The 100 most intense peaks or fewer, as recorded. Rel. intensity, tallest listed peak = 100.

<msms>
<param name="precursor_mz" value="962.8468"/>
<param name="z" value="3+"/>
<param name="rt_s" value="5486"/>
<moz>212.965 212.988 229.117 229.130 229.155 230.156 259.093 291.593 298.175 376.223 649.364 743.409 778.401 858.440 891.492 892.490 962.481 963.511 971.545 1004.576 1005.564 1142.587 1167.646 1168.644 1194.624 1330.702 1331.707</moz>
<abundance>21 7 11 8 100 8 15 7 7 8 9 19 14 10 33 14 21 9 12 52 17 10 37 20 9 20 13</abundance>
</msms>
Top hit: ADIHLVELLYYVEELDPSLLANFPL
Chance of being right: 0.90
Modifications: none
Chemical formula: C137H208N28O40
Calculated mass: 2885.5103 Da
Precursor error: +2.9 ppm
Explained intensity: 71%
Backbone bonds with an ion: 8 of 24
Annotated peaks:
  229.155 y2
  1004.576 b9
  1167.646 b10
  891.492 b8
  1330.702 b11
  1168.644 b10 M+1
  259.093 EE internal
  778.401 b7
  892.490 b8 M+1
  1331.707 b11 M+1
  229.117 DI internal
  649.364 b6
  376.223 y3
  230.156 y2 M+1
  298.175 PSL internal

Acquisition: Sampled organism(s): Bos taurus. Experimental condition: strain: German Holstein; material: kidney cortex and medulla; medium: total mixed ration, 15% crude protein. Enzymatic digestion was performed using trypsin. Instrument of acquisition: Q Exactive HF.